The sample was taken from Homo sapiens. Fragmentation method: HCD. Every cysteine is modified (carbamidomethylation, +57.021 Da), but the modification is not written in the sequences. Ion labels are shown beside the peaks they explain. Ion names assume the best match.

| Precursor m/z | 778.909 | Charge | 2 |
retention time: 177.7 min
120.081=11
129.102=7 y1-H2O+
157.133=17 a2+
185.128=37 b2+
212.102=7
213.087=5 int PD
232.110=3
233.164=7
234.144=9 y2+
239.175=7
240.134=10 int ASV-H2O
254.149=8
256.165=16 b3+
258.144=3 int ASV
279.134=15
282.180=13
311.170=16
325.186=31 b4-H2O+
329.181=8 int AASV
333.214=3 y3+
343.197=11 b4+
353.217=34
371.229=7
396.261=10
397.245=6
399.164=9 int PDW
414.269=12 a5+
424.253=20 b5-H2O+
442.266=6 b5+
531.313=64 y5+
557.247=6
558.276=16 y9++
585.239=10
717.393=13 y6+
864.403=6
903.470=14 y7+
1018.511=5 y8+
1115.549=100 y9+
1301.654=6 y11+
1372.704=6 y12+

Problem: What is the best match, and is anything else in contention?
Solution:
- LAASVPDWWPTVSK	0.99

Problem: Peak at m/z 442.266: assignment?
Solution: Ion: b5+. m/z: 442.266. Corresponds to the first 5 residues (LAASV), charge 1+.

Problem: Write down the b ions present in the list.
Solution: b2, b3, b4 and b5.

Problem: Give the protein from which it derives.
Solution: Iron-sulfur cluster assembly factor IBA57, mitochondrial (IBA57, Q5T440), residues 343 to 356.

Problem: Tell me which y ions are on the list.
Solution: y2, y3, y5, y6, y7, y8, y9, y11 and y12.